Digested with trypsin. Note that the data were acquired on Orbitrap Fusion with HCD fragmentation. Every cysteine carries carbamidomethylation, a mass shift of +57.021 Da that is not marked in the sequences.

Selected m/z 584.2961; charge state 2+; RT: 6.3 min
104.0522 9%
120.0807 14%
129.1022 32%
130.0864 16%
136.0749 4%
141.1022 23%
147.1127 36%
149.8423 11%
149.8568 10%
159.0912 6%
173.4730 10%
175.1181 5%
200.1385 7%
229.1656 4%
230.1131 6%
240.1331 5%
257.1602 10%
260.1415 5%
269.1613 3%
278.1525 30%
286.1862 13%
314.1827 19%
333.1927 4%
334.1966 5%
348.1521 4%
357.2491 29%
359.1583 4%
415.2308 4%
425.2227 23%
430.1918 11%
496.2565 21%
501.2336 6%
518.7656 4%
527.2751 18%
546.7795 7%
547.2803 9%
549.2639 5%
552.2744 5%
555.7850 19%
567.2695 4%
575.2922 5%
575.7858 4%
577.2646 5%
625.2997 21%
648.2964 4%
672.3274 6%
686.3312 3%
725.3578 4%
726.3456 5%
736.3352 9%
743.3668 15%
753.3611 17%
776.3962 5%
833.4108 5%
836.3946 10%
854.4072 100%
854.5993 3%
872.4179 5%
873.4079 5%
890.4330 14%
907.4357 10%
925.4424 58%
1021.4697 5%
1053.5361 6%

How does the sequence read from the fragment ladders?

The precursor has m/z 584.2961 and charge 2+, which gives a neutral mass of 1166.578 Da.

The y ions, taken from the C-terminus, build up from water plus a proton (19.018):
y1 147.1127: +128.0949 = K
y2 278.1525: +131.0398 = M
y3 425.2227: +147.0702 = F
y4 496.2565: +71.0338 = A
y5 625.2997: +129.0432 = E
y6 753.3611: +128.0614 = Q
y7 854.4072: +101.0461 = T
y8 925.4424: +71.0352 = A
Last y -> MH+ (whole peptide): 242.14 = perhaps E + L/I, or K + N (order unknown)

From the N-terminus, the b series, with one proton (1.007) as its origin:
b ion 314.1827: +313.1754 = a gap, left open
b ion 415.2308: +101.0481 = T
b ion 672.3274: +257.0966 = perhaps A + W, or C(+57.02) + P, or E + Q (order unknown)
b ion 743.3668: +71.0394 = A
b ion 890.4330: +147.0662 = F
b ion 1021.4697: +131.0367 = M
Delta mass, final b ion to full peptide (MH+ minus water): 128.10 = K

Together the steps give <gap 242.14>ATQEAFMK, with each open stretch written as its mass.

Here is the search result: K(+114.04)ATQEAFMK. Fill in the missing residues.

K(+114.04) weighs 242.138, for the gap of 242.14.
Its calculated mass is 1166.575 Da, and the precursor gives 1166.578.

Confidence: near certain
Assigned peaks: y7 = 854.4072 | y8 = 925.4424 | y1 = 147.1127 | y1-H2O = 129.1022 | y2 = 278.1525 | y3 = 425.2227 | y4 = 496.2565 | y5 = 625.2997 | b2 = 314.1827 | y6 = 753.3611 | y1-NH3 = 130.0864 | b6 = 743.3668 | Imm-F = 120.0807 | b7 = 890.4330 | a2 = 286.1862 | internal-ATQE = 430.1918 | y7-H2O = 836.3946 | y8-H2O = 907.4357 | Imm-M = 104.0522 | y6-NH3 = 736.3352 | b5 = 672.3274 | internal-TQ = 230.1131 | p-H2O²⁺ = 575.2922 | b7-H2O = 872.4179 | y2-H2O = 260.1415 | b7-NH3 = 873.4079 | b8 = 1021.4697 | b6-NH3 = 726.3456 | b6-H2O = 725.3578 | internal-EAF = 348.1521 | b3 = 415.2308 | p-NH3²⁺ = 575.7858 | internal-TQE = 359.1583